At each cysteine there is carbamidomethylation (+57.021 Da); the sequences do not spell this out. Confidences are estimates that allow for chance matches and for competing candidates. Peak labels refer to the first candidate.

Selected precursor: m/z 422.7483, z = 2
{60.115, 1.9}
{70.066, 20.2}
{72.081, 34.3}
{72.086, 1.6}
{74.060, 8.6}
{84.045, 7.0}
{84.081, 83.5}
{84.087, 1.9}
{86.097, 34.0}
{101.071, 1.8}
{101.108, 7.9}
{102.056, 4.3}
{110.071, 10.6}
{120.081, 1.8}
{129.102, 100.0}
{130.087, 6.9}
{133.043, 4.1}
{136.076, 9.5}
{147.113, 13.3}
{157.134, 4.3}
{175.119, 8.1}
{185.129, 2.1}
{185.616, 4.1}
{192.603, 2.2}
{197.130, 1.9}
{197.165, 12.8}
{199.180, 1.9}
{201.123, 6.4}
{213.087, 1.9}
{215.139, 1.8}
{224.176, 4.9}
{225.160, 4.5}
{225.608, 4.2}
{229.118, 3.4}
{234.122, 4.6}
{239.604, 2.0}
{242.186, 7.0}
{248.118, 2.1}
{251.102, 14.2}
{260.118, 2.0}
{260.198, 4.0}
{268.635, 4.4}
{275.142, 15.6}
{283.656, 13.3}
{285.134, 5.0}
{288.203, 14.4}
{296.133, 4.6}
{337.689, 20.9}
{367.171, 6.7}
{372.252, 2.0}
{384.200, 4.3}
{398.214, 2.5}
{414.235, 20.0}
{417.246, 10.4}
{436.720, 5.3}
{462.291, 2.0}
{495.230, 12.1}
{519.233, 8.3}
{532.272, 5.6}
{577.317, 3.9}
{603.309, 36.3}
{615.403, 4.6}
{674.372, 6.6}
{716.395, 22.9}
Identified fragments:
84.081 imm. K-NH3
603.309 y5
86.097 imm. L/I
716.395 y6
414.235 precursor-NH3^2+
288.203 y2
417.246 y3
175.119 y1
101.108 a1
242.186 b2
84.045 imm. E-H2O
224.176 b2-H2O
225.160 b2-NH3
102.056 imm. E
Possible identities: {"KLQ(deam)GEIR": 0.95}
Modifications: deamidation on Q3 | Theoretical neutral mass: 843.4814 Da | Intensity explained: 39% | Backbone bonds with an ion: 5 of 6 | Precursor neutral mass: 843.482 Da

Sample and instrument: The origin of the sample is Psylliodes chrysocephalus. The sample: material: whole body, adult females (pool of 4). Protease used: trypsin. Data were collected with HCD fragmentation on Q Exactive.